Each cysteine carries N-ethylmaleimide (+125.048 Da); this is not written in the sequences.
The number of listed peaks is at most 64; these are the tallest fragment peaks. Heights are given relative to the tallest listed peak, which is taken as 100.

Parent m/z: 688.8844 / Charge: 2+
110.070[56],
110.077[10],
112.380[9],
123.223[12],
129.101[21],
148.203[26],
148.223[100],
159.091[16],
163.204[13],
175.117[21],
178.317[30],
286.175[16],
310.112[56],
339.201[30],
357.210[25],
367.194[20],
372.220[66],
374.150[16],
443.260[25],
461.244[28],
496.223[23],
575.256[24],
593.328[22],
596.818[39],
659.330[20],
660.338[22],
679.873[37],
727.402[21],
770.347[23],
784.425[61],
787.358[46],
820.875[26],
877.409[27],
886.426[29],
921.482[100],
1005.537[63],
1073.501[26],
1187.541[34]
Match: LATAVHGGVQAPAGK, probability 0.99
Modified residues: none
Intensity explained: 48%
Cleavages seen: 8 of 14
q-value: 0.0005
Protein's organism: Rhodotorula toruloides
Precursor neutral mass: 1375.754 Da
Cleavage: one end was not made by the enzyme
Ions assigned:
110.070[56] "imm(H)",
110.077[10] "?",
112.380[9] "?",
123.223[12] "?",
129.101[21] "y1-H2O",
148.203[26] "?",
148.223[100] "?",
159.091[16] "?",
163.204[13] "?",
175.117[21] "?",
178.317[30] "?",
286.175[16] "b3",
310.112[56] "?",
339.201[30] "b4-H2O",
357.210[25] "b4",
367.194[20] "?",
372.220[66] "y4",
374.150[16] "?",
443.260[25] "y5",
461.244[28] "y10^2",
496.223[23] "?",
575.256[24] "?",
593.328[22] "?",
596.818[39] "y13^2",
659.330[20] "?",
660.338[22] "?",
679.873[37] "precursor-H2O^2",
727.402[21] "y8",
770.347[23] "?",
784.425[61] "y9",
787.358[46] "?",
820.875[26] "?",
877.409[27] "?",
886.426[29] "?",
921.482[100] "y10",
1005.537[63] "b11",
1073.501[26] "?",
1187.541[34] "?"

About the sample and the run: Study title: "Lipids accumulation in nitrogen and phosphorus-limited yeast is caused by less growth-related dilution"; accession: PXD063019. Organisms in this study: Yarrowia lipolytica and Rhodotorula toruloides. Experimental condition: strain: IFO0880; material: cells; method: label-free data-dependent acquisition, Orbitrap Fusion Lumos. Proteolytic enzyme: trypsin. MS2 fragmentation method: HCD.